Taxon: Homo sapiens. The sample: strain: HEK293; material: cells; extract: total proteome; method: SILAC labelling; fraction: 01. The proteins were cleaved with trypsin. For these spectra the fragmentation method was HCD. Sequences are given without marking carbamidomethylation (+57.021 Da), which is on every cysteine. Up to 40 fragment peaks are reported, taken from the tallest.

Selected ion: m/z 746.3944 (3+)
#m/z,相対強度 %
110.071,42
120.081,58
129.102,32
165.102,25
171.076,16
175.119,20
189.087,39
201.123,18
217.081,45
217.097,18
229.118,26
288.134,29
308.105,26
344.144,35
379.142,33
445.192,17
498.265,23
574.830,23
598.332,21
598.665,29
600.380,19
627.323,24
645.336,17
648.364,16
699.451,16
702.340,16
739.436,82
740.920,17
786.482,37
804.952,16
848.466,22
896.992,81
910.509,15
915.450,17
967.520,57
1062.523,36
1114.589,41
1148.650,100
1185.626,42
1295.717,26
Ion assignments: 175.12 y1, 600.38 y5, 699.45 y6, 786.48 y7, 1148.65 y11, 574.83 y11^2, 1295.72 y12, 648.36 y12^2, 740.92 y14^2, 804.95 y16^2, 848.47 y17^2, 896.99 y18^2, 229.12 b2, 344.14 b3, 445.19 b4, 201.12 a2, 189.09 internal DT-CO, 217.08 internal DT, 498.27 internal PSGAGK, 110.07 immonium H, 120.08 immonium F
Hits:
1) LDDTPSGAGKFPAGHSVIQLAR [99%]
Modifications: none | Formula: C98H157N29O31 | Error: +0.6 ppm | Species: Homo sapiens | Measured neutral mass: 2236.161 Da